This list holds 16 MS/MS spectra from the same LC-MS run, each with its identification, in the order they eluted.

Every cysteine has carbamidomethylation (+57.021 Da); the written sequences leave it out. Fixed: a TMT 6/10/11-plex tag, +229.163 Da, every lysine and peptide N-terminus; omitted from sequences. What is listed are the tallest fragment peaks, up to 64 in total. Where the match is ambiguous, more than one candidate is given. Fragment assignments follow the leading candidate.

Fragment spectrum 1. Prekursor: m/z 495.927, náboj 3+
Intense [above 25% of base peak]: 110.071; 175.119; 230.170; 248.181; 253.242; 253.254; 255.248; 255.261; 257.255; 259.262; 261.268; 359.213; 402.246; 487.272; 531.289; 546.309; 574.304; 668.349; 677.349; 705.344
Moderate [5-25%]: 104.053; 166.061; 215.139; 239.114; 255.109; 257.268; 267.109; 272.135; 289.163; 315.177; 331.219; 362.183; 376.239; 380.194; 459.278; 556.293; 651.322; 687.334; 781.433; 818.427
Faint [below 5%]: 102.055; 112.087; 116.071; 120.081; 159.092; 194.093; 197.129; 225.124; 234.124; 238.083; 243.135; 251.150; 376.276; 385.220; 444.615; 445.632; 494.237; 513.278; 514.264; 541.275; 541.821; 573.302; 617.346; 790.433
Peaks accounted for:
| m/z | ion |
|---|---|
| 175.119 | y1 +R |
| 289.163 | y2 +N |
| 402.246 | y3 +L |
| 531.289 | y4 +E |
| 668.349 | y5 +H |
| 781.433 | y6 +I |
| 359.213 | b1 +E |
| 487.272 | b2 +Q |
| 574.304 | b3 +S |
| 705.344 | b4 +M |
| 818.427 | b5 +I |
| 272.135 | y2-NH3 |
| 385.220 | y3-NH3 |
| 513.278 | y4-H2O |
| 514.264 | y4-NH3 |
| 651.322 | y5-NH3 |
| 556.293 | b3-H2O |
| 687.334 | b4-H2O |
| 331.219 | a1 |
| 459.278 | a2 |
| 546.309 | a3 |
| 677.349 | a4 |
| 790.433 | a5 |
| 215.139 | int EL-CO |
| 225.124 | int EL-H2O |
| 239.114 | int HE-CO |
| 243.135 | int EL |
| 251.150 | int IH |
| 267.109 | int HE |
| 362.183 | int IHE-H2O |
| 380.194 | int IHE |
| 494.237 | int HELN |
| 102.055 | E immonium |
| 104.053 | M immonium |
| 110.071 | H immonium |
| 112.087 | R-NH3 immonium |
| 230.170 | intact tag |
Candidates:
1. EQSMIHELNR (90%)
Chemical formula: C59[13C]4H105N18[15N]O20S
Calculated monoisotopic mass: 1484.7609 Da
Share of listed intensity explained: 67%

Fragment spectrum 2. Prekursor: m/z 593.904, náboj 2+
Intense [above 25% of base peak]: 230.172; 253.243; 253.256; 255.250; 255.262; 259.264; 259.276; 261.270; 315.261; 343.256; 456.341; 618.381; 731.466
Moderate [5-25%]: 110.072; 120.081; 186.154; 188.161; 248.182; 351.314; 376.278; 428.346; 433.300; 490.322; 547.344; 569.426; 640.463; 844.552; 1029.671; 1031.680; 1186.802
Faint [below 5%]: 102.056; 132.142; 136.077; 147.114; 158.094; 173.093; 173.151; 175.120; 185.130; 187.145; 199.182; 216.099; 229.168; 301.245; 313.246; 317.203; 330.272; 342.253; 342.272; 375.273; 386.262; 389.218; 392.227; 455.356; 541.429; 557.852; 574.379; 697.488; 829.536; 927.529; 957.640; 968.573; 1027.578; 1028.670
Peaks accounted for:
| m/z | ion |
|---|---|
| 376.278 | y1 +K |
| 433.300 | y2 +G |
| 490.322 | y3 +G |
| 547.344 | y4 +G |
| 618.381 | y5 +A |
| 731.466 | y6 +I |
| 844.552 | y7 +I |
| 343.256 | b1 +L |
| 456.341 | b2 +I |
| 569.426 | b3 +I |
| 640.463 | b4 +A |
| 697.488 | b5 +G |
| 315.261 | a1 |
| 428.346 | a2 |
| 541.429 | a3 |
| 1186.802 | parent |
| 230.172 | intact tag |
Candidates:
1. LIIAGGGK (99%)
Chemical formula: C49[13C]8H101N11[15N]2O13
Calculated monoisotopic mass: 1185.7851 Da
Share of listed intensity explained: 39%

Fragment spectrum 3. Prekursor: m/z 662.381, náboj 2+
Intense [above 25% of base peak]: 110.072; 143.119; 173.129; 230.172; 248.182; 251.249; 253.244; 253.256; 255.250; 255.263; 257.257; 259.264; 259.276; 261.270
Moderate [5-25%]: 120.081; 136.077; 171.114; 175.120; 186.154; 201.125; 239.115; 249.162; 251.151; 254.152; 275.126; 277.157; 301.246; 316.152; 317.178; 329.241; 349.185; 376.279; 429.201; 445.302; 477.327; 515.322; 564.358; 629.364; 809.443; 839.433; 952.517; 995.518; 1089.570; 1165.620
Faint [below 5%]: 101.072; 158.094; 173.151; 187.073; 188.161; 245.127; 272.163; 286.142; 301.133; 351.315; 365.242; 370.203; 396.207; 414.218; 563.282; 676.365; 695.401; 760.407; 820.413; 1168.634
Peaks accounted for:
| m/z | ion |
|---|---|
| 376.279 | y1 +K |
| 477.327 | y2 +T |
| 564.358 | y3 +S |
| 695.401 | y4 +M |
| 809.443 | y5 +N |
| 995.518 | y6 +W |
| 329.241 | b1 +V |
| 515.322 | b2 +W |
| 629.364 | b3 +N |
| 760.407 | b4 +M |
| 301.246 | a1 |
| 230.172 | intact tag |
Candidates:
1. VWNMSTK (90%)
Chemical formula: C54[13C]8H100N12[15N]2O15S
Calculated monoisotopic mass: 1322.7422 Da
Share of listed intensity explained: 17%

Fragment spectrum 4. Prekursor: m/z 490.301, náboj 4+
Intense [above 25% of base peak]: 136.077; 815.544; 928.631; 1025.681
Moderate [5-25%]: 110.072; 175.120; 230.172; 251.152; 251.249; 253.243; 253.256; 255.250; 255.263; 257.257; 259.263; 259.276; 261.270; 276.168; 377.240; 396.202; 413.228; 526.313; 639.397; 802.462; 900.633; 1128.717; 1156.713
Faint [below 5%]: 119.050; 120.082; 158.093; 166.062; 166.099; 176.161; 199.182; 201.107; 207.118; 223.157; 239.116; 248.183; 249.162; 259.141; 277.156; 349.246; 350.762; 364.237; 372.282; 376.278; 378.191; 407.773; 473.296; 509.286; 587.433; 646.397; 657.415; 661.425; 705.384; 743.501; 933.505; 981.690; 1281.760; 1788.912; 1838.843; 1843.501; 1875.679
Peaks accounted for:
| m/z | ion |
|---|---|
| 175.120 | y1 +R |
| 276.168 | y2 +T |
| 413.228 | y3 +H |
| 207.118 | y3^2 |
| 526.313 | y4 +I |
| 639.397 | y5 +L |
| 802.462 | y6 +Y |
| 933.505 | y7 +M |
| 587.433 | b1 +K |
| 350.762 | b2^2 +L |
| 815.544 | b3 +D |
| 928.631 | b4 +L |
| 1025.681 | b5 +P |
| 158.093 | y1-NH3 |
| 259.141 | y2-NH3 |
| 396.202 | y3-NH3 |
| 509.286 | y4-NH3 |
| 900.633 | a4 |
| 223.157 | int IH-CO |
| 239.116 | int HT |
| 249.162 | int YL-CO |
| 251.152 | int IH |
| 277.156 | int YL |
| 364.237 | int LIH |
| 110.072 | H immonium |
| 136.077 | Y immonium |
| 230.172 | intact tag |
Candidates:
1. KLDLPMYLIHTR (99%)
Chemical formula: C85[13C]8H154N20[15N]2O21S
Calculated monoisotopic mass: 1957.1589 Da
Share of listed intensity explained: 71%

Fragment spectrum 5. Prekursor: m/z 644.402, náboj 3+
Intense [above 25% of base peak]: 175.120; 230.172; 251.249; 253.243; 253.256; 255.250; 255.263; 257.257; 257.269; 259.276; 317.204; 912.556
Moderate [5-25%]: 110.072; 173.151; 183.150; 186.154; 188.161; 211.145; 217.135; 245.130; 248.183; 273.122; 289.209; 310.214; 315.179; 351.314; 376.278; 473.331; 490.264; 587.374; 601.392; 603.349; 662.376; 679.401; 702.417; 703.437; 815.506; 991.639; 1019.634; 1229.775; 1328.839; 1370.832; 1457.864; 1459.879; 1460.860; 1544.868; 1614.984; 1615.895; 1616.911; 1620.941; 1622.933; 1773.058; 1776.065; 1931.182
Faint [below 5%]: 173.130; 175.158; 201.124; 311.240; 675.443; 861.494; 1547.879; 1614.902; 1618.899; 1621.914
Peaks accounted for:
| m/z | ion |
|---|---|
| 175.120 | y1 +R |
| 490.264 | y4 +SID |
| 603.349 | y5 +L |
| 702.417 | y6 +V |
| 815.506 | y7 +I |
| 912.556 | y8 +P |
| 1614.984 | y12 |
| 317.204 | b1 +S |
| 662.376 | b4 +PFT |
| 1019.634 | b5 +K |
| 1229.775 | b7 +PI |
| 1328.839 | b8 +V |
| 273.122 | y2-NH3 |
| 289.209 | a1 |
| 991.639 | a5 |
| 1931.182 | parent |
| 310.214 | int PIV |
| 703.437 | int PFTK |
| 230.172 | intact tag |
Candidates:
1. SPFTKPIVLSIDR (99%)
Chemical formula: C84[13C]8H153N19[15N]2O23
Calculated monoisotopic mass: 1930.1657 Da
Share of listed intensity explained: 35%

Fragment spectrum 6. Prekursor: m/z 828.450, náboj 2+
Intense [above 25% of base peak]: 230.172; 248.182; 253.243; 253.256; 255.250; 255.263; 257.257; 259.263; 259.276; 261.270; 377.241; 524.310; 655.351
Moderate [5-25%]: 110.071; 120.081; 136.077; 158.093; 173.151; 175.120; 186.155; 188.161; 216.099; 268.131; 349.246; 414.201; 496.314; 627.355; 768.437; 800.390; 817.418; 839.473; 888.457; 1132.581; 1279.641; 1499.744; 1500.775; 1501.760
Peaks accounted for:
| m/z | ion |
|---|---|
| 175.120 | y1 +R |
| 817.418 | y7 |
| 888.457 | y8 +A |
| 1132.581 | y10 +MI |
| 1279.641 | y11 +F |
| 377.241 | b1 +F |
| 524.310 | b2 +F |
| 655.351 | b3 +M |
| 768.437 | b4 +I |
| 839.473 | b5 +A |
| 158.093 | y1-NH3 |
| 800.390 | y7-NH3 |
| 349.246 | a1 |
| 496.314 | a2 |
| 627.355 | a3 |
| 414.201 | int PTSQ |
| 120.081 | F immonium |
| 230.172 | intact tag |
Candidates:
1. FFMIAPTSQQTR (99%)
Chemical formula: C72[13C]4H119N18[15N]O20S
Calculated monoisotopic mass: 1654.8704 Da
Share of listed intensity explained: 40%

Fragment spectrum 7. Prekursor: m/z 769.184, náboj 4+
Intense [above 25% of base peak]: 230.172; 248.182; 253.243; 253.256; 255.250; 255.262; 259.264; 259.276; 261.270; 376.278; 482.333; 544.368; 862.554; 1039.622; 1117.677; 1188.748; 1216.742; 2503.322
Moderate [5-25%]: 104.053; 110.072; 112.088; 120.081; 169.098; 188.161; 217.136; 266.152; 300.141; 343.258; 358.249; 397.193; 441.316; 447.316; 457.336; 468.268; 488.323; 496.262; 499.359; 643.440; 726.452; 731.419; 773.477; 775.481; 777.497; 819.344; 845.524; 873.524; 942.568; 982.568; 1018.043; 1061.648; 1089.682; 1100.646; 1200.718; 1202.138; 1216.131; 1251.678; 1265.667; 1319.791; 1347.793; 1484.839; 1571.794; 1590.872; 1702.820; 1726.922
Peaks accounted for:
| m/z | ion |
|---|---|
| 376.278 | y1 +K |
| 447.316 | y2 +A |
| 544.368 | y3 +P |
| 643.440 | y4 +V |
| 845.524 | y6 +AM |
| 942.568 | y7 +P |
| 1039.622 | y8 +P |
| 1726.922 | y14 |
| 343.258 | b1 +L |
| 499.359 | b2 +R |
| 1117.677 | b8 |
| 1216.742 | b9 +V |
| 1347.793 | b10 +M |
| 731.419 | b11^2 +N |
| 1590.872 | b12 +E |
| 1018.043 | b16^2 |
| 1216.131 | b20^2 |
| 1265.667 | b21^2 +V |
| 482.333 | b2-NH3 |
| 726.452 | b4-NH3 |
| 873.524 | b5-NH3 |
| 1100.646 | b8-NH3 |
| 1089.682 | a8 |
| 1188.748 | a9 |
| 1319.791 | a10 |
| 266.152 | int PPA |
| 300.141 | int PAM |
| 397.193 | int PPAM |
| 496.262 | int PPAMV |
| 104.053 | M immonium |
| 112.088 | R-NH3 immonium |
| 120.081 | F immonium |
| 230.172 | intact tag |
Candidates:
1. LRPFFLGGVMNESSNRPPAMVPAK (99%)
Chemical formula: C133[13C]8H227N35[15N]2O35S2
Calculated monoisotopic mass: 3072.6771 Da
Share of listed intensity explained: 49%

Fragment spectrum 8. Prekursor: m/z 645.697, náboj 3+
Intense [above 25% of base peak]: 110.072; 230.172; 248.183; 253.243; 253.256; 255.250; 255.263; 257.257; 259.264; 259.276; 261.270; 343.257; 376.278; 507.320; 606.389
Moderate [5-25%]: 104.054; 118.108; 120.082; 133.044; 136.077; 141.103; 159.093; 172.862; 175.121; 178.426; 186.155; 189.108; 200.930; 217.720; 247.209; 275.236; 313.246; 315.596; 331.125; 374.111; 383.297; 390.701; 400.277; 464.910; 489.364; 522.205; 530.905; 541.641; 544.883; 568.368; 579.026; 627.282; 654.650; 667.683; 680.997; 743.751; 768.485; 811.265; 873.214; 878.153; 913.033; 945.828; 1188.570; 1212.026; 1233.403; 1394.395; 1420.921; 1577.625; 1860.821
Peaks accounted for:
| m/z | ion |
|---|---|
| 376.278 | y1 +K |
| 507.320 | y2 +M |
| 606.389 | y3 +V |
| 343.257 | b1 +L |
| 400.277 | b2 +G |
| 568.368 | b4 +PA |
| 768.485 | b6 +LS |
| 104.054 | M immonium |
| 133.044 | C(cam) immonium |
| 230.172 | intact tag |
Candidates:
1. LGPALSMGNCVVMK (90%)
Chemical formula: C78[13C]8H149N19[15N]2O22S3
Calculated monoisotopic mass: 1934.0557 Da
Share of listed intensity explained: 19%

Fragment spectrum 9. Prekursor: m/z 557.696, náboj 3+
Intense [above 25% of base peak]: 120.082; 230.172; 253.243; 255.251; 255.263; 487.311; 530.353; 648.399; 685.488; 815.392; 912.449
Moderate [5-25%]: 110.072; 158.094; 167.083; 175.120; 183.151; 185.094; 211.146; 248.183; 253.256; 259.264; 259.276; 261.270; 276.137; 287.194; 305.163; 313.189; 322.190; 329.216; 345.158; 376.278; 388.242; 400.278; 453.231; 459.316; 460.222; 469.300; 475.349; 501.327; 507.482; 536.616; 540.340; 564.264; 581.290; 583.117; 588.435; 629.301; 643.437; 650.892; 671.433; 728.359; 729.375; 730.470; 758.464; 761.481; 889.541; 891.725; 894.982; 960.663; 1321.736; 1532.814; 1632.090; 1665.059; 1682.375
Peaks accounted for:
| m/z | ion |
|---|---|
| 376.278 | y1 +K |
| 475.349 | y2 +V |
| 588.435 | y3 +L |
| 685.488 | y4 +P |
| 287.194 | b1 +G |
| 388.242 | b2 +T |
| 501.327 | b3 +I |
| 648.399 | b4 +F |
| 761.481 | b5 +L |
| 889.541 | b7 +AG |
| 120.082 | F immonium |
| 230.172 | intact tag |
Candidates:
1. GTIFLAGPPLVK (99%)
Chemical formula: C75[13C]8H137N15[15N]2O18
Calculated monoisotopic mass: 1670.0537 Da
Share of listed intensity explained: 22%
Probable second peptide in the scan: GLSAISPSFQMFR (3+), giving y1 175.120, y2 322.190, b2 400.278, y3 453.231, b3 487.311, y4 581.290, b5 671.433, y5 728.359, b6 758.464, y6 815.392, y7 912.449

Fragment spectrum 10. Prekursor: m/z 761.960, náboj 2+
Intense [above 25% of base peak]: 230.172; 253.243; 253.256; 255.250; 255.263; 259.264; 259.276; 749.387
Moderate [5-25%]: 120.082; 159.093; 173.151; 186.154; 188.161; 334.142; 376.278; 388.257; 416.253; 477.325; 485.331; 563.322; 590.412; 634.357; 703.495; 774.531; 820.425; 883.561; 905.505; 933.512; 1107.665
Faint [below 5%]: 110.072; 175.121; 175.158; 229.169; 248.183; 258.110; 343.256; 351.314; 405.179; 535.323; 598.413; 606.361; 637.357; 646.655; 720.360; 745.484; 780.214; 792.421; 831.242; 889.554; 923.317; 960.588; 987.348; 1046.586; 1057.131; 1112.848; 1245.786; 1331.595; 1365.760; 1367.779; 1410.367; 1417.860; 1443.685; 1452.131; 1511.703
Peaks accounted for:
| m/z | ion |
|---|---|
| 376.278 | y1 +K |
| 477.325 | y2 +T |
| 590.412 | y3 +L |
| 703.495 | y4 +L |
| 774.531 | y5 +A |
| 889.554 | y6 +D |
| 960.588 | y7 +A |
| 1107.665 | y8 +F |
| 416.253 | b1 +W |
| 563.322 | b2 +F |
| 634.357 | b3 +A |
| 749.387 | b4 +D |
| 820.425 | b5 +A |
| 933.512 | b6 +L |
| 1046.586 | b7 +L |
| 388.257 | a1 |
| 535.323 | a2 |
| 606.361 | a3 |
| 258.110 | int ADA |
| 334.142 | int FAD |
| 405.179 | int FADA |
| 120.082 | F immonium |
| 159.093 | W immonium |
| 230.172 | intact tag |
Candidates:
1. WFADALLTK (99%)
Chemical formula: C68[13C]8H117N13[15N]2O17
Calculated monoisotopic mass: 1521.8961 Da
Share of listed intensity explained: 42%

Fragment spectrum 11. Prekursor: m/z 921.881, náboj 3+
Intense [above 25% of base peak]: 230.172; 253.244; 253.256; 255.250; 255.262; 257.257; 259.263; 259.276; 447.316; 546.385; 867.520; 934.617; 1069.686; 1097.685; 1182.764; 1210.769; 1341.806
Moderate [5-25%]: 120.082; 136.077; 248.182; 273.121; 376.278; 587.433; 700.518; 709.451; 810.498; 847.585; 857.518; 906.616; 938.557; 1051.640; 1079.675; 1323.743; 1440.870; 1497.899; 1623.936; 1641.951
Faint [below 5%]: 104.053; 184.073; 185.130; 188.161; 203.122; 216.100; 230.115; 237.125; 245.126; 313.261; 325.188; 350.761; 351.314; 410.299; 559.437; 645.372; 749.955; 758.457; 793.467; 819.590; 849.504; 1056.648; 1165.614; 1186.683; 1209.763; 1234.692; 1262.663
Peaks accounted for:
| m/z | ion |
|---|---|
| 376.278 | y1 +K |
| 447.316 | y2 +A |
| 546.385 | y3 +V |
| 709.451 | y4 +Y |
| 810.498 | y5 +T |
| 867.520 | y6 +G |
| 938.557 | y7 +A |
| 1051.640 | y8 +L |
| 587.433 | b1 +K |
| 700.518 | b2 +L |
| 350.761 | b2^2 |
| 847.585 | b3 +F |
| 934.617 | b4 +S |
| 1097.685 | b5 +Y |
| 1210.769 | b6 +L |
| 1341.806 | b7 +M |
| 1440.870 | b8 +V |
| 1497.899 | b9 +G |
| 1641.951 | b11 +SG |
| 793.467 | y5-NH3 |
| 849.504 | y6-H2O |
| 1079.675 | b5-H2O |
| 1623.936 | b11-H2O |
| 559.437 | a1 |
| 819.590 | a3 |
| 1069.686 | a5 |
| 185.130 | int AL |
| 216.100 | int SGA |
| 230.115 | int AGT |
| 273.121 | int GSGA |
| 104.053 | M immonium |
| 120.082 | F immonium |
| 136.077 | Y immonium |
| 230.172 | intact tag |
Candidates:
1. KLFSYLMVGSGALAGTYVAK (99%)
Chemical formula: C121[13C]12H214N25[15N]3O32S
Calculated monoisotopic mass: 2762.6013 Da
Share of listed intensity explained: 68%

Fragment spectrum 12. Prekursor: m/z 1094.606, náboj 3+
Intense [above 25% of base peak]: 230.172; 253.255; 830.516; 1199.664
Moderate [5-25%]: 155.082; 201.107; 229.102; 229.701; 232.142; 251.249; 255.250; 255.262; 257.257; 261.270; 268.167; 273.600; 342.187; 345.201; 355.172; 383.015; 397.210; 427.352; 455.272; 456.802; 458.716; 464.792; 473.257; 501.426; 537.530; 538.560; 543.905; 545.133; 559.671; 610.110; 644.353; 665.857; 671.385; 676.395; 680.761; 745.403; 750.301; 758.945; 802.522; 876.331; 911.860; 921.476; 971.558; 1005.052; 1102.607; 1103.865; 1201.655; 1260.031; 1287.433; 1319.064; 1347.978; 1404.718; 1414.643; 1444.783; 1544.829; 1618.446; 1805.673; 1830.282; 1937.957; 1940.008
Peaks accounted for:
| m/z | ion |
|---|---|
| 232.142 | y2 +GR |
| 644.353 | y6 |
| 745.403 | y7 +T |
| 971.558 | y9 +LL |
| 1102.607 | y10 +M |
| 1199.664 | y11 +P |
| 1544.829 | y14 +TML |
| 345.201 | b1 +D |
| 473.257 | b3 +GA |
| 830.516 | b4 +K |
| 671.385 | b9^2 |
| 342.187 | y3-H2O |
| 802.522 | a4 |
| 268.167 | int PGL |
| 397.210 | int PGLE |
| 455.272 | int LPML |
| 230.172 | intact tag |
Candidates:
1. DGAKPPPGYPGLETMLPMLLTAVNQGR (90%)
Chemical formula: C141[13C]8H243N35[15N]2O41S2
Calculated monoisotopic mass: 3280.7718 Da
Share of listed intensity explained: 44%

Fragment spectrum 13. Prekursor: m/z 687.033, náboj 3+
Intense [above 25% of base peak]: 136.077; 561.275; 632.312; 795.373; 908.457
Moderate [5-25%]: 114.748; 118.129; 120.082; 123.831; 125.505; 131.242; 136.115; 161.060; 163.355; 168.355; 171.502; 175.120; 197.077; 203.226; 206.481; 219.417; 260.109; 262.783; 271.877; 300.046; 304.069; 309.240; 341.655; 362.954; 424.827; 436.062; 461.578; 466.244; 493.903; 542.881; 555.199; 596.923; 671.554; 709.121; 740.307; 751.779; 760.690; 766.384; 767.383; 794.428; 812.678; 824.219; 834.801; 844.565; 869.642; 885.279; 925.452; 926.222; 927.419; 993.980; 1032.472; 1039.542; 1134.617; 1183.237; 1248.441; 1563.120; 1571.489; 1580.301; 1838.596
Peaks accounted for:
| m/z | ion |
|---|---|
| 175.120 | y1 +R |
| 466.244 | y4 +SGF |
| 794.428 | y7 +QTV |
| 925.452 | y8 +M |
| 561.275 | b3 +SED |
| 632.312 | b4 +A |
| 795.373 | b5 +Y |
| 908.457 | b6 +L |
| 1134.617 | b8 +LL |
| 767.383 | a5 |
| 260.109 | int MQ |
| 120.082 | F immonium |
| 136.077 | Y immonium |
Candidates:
1. SEDAYLLLMQTVSGFR (99%)
Chemical formula: C89[13C]4H148N21[15N]O28S
Calculated monoisotopic mass: 2058.0659 Da
Share of listed intensity explained: 43%

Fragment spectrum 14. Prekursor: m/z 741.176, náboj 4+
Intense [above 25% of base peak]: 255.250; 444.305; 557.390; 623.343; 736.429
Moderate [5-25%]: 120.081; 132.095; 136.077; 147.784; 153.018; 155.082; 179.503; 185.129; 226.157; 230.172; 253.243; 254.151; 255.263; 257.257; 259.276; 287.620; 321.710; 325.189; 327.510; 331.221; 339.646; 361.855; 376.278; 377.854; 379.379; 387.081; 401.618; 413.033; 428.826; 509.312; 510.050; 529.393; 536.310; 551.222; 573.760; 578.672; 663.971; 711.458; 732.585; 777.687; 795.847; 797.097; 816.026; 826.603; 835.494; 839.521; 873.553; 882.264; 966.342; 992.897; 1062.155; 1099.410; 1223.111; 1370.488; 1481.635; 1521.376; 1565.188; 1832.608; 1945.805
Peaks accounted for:
| m/z | ion |
|---|---|
| 376.278 | y1 +K |
| 536.310 | y2 +C |
| 623.343 | y3 +S |
| 736.429 | y4 +I |
| 835.494 | y5 +V |
| 331.221 | b1 +T |
| 444.305 | b2 +L |
| 557.390 | b3 +I |
| 711.458 | b5 +PG |
| 839.521 | b6 +Q |
| 529.393 | a3 |
| 155.082 | int PG |
| 185.129 | int AL |
| 254.151 | int PGV |
| 325.189 | int PGVA |
| 509.312 | int PGVALA |
| 120.081 | F immonium |
| 136.077 | Y immonium |
| 230.172 | intact tag |
Candidates:
1. TLIPGQGNNAYIFPGVALAVISCK (90%)
Chemical formula: C130[13C]8H223N31[15N]2O36S
Calculated monoisotopic mass: 2960.6563 Da
Share of listed intensity explained: 52%

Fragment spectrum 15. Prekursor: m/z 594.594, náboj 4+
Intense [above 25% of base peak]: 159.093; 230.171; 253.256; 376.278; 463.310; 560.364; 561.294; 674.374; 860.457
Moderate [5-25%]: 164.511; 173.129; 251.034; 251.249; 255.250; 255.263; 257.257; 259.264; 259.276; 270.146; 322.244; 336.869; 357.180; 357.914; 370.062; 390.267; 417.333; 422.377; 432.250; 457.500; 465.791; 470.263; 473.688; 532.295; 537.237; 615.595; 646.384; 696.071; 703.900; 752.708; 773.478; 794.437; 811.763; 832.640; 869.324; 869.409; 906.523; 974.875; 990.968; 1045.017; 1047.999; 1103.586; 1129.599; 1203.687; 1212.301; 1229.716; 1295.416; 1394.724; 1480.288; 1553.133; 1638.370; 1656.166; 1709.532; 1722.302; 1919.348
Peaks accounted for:
| m/z | ion |
|---|---|
| 376.278 | y1 +K |
| 463.310 | y2 +S |
| 560.364 | y3 +P |
| 432.250 | b2 +MA |
| 561.294 | b3 +E |
| 674.374 | b4 +I |
| 860.457 | b5 +W |
| 1129.599 | b8-H2O |
| 646.384 | a4 |
| 159.093 | W immonium |
| 230.171 | intact tag |
Candidates:
1. MAEIWLSSLSLIQNPSK (90%)
Chemical formula: C102[13C]8H181N23[15N]2O30S
Calculated monoisotopic mass: 2374.3336 Da
Share of listed intensity explained: 41%

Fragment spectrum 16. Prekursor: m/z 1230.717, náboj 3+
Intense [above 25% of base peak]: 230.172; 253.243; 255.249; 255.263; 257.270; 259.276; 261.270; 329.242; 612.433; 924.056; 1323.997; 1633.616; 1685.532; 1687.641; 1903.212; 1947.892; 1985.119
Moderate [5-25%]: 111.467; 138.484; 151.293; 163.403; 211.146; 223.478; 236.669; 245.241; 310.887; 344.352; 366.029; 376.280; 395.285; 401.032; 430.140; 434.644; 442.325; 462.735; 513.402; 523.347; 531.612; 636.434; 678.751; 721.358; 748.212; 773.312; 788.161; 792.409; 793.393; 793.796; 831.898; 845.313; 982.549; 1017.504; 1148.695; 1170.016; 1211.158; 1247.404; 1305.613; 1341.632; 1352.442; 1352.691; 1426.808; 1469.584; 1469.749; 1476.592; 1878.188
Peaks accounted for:
| m/z | ion |
|---|---|
| 376.280 | y1 +K |
| 523.347 | y2 +F |
| 636.434 | y3 +L |
| 1148.695 | y8 |
| 1426.808 | y10 +DY |
| 1985.119 | y15 |
| 329.242 | b1 +V |
| 442.325 | b2 +I |
| 612.433 | b4 +VA |
| 513.402 | a3 |
| 230.172 | intact tag |
Candidates:
1. VIVAINKDPEAPIFQVADYGLVQDLFK (90%)
Chemical formula: C165[13C]12H280N35[15N]3O46
Calculated monoisotopic mass: 3689.1053 Da
Share of listed intensity explained: 21%

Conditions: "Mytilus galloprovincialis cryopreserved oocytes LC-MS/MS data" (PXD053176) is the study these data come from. Organism(s): Mytilus galloprovincialis. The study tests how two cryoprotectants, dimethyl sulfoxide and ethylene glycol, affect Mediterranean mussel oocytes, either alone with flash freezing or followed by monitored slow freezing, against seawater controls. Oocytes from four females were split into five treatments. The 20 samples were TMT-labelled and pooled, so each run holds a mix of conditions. Sample conditions: material: oocytes; multiplexed conditions: seawater control, DMSO 1.5 M, ethylene glycol 1.5 M, each cryoprotectant with flash freezing or monitored slow freezing; fraction: 8. The peptides result from digestion with trypsin. Instrument used: LTQ Orbitrap Elite.